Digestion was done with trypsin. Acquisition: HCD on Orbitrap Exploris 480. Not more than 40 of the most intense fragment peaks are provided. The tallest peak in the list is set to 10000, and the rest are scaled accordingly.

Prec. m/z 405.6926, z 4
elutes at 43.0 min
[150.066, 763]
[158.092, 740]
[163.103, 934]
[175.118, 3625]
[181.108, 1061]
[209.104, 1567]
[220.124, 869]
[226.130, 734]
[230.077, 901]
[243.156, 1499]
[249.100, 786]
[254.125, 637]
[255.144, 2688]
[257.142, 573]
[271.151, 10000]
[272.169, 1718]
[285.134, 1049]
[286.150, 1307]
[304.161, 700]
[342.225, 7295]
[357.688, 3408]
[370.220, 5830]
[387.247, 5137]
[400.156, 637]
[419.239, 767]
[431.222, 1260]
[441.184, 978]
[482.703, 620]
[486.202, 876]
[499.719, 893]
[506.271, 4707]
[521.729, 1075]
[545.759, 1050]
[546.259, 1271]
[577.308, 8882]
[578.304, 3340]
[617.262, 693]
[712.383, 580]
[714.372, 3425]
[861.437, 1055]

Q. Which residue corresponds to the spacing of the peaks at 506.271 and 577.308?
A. Spacing 71.037 -> alanine (A), residue mass 71.037.

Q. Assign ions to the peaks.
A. y1 +R = 175.118, y2 +P = 272.169, y3 +F = 419.239, y4 +S = 506.271, y5 +A = 577.308, y6 +H = 714.372, y6 2+ = 357.688, y7 +F = 861.437, y7 2+ = 431.222, y10 2+ +GGD = 545.759, b2 +RN = 271.151, b3 +V = 370.220, y1-NH3 = 158.092, y2-NH3 = 255.144, y11-NH3 2+ = 617.262, b2-NH3 = 254.125, b5-H2O 2+ = 285.134, a2 = 243.156, a3 = 342.225, int HA-CO = 181.108, int HA = 209.104, int GGD = 230.077, y10 2+ isotope = 546.259

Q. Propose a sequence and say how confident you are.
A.
1. RNVC(+57.02)GGDFHASFPR	99%